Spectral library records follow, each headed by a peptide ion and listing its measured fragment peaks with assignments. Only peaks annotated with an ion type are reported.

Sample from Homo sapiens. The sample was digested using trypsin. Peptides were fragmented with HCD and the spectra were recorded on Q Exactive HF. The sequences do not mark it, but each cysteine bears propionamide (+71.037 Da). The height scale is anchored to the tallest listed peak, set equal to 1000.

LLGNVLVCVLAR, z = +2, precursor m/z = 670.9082
1227.724   51 "y11"
1114.638   721 "y10"
1058.613   50 "y9 isotope"
1057.610   48 "y9"
943.580   235 "y8"
844.502   1000 "y7"
731.420   602 "y6"
632.355   417 "y5"
497.303   61 "b5"
480.278   82 "b5-NH3"
398.236   60 "b4"
384.224   134 "LGNV internal"
381.209   47 "b4-NH3"
359.239   60 "y3"
285.154   49 "LGN internal"
284.194   50 "b3"
271.139   211 "GNV internal"
227.174   368 "b2"
199.180   931 "a2"
175.118   232 "y1"
172.071   139 "GN internal"
Confidence in the match: 99%

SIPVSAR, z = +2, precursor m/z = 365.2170
529.309   376 "y5"
512.286   28 "y5-NH3"
432.255   201 "y4"
333.187   324 "y3"
265.157   589 "y5 2+"
246.155   62 "y2"
201.123   128 "b2"
197.128   124 "PV internal"
183.112   37 "b2-H2O"
175.118   174 "y1"
173.128   691 "a2"
169.133   269 "PV-CO internal"
158.092   42 "y1-NH3"
86.097   1000 "imm(L/I)"
72.081   80 "imm(V)"
70.066   509 "imm(P)"
60.045   40 "a1"
Confidence in the match: 99%

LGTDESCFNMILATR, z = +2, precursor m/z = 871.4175
1470.671   158 "y12"
1355.634   358 "y11"
1337.621   49 "y11-H2O"
1226.598   1000 "y10"
1208.582   57 "y10-H2O"
1139.565   794 "y9"
965.520   864 "y8"
862.901   124 "precursor-NH3 2+"
818.452   511 "y7"
704.409   316 "y6"
585.252   112 "b6-H2O"
573.372   422 "y5"
498.218   162 "b5-H2O"
460.286   749 "y4"
403.146   100 "GTDE internal"
387.186   146 "b4"
369.176   145 "b4-H2O"
347.202   596 "y3"
346.125   53 "TDE internal"
276.165   331 "y2"
272.160   54 "b3"
245.076   169 "DE internal"
217.081   144 "TD internal"
199.070   100 "TD-H2O internal"
175.118   250 "y1"
171.113   166 "b2"
120.081   48 "imm(F)"
Confidence in the match: 99%

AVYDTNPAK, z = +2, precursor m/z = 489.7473
808.380   300 "y7"
645.319   137 "y6"
530.291   184 "y5"
315.201   298 "y3"
279.097   45 "YD internal"
251.102   36 "YD-CO internal"
218.149   75 "y2"
171.112   249 "b2"
169.097   35 "PA internal"
147.112   154 "y1"
143.117   1000 "a2"
136.075   446 "imm(Y)"
130.086   87 "y1-NH3"
129.102   147 "y1-H2O"
84.081   164 "imm(K-NH3)"
72.081   513 "imm(V)"
70.066   142 "imm(P)"
Confidence in the match: 99%

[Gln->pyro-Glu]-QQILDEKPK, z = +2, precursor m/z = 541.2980
729.408   156 "y6"
616.326   217 "y5"
501.301   64 "y4"
372.257   59 "y3"
353.180   215 "b3"
325.185   162 "a3"
244.164   140 "y2"
240.096   251 "b2"
226.154   162 "y2-H2O"
212.102   67 "a2"
147.112   133 "y1"
130.086   97 "y1-NH3"
129.102   491 "y1-H2O"
102.055   89 "imm(E)"
86.096   1000 "imm(L/I)"
84.081   303 "imm(K-NH3)"
84.044   140 "a1"
Confidence in the match: 99%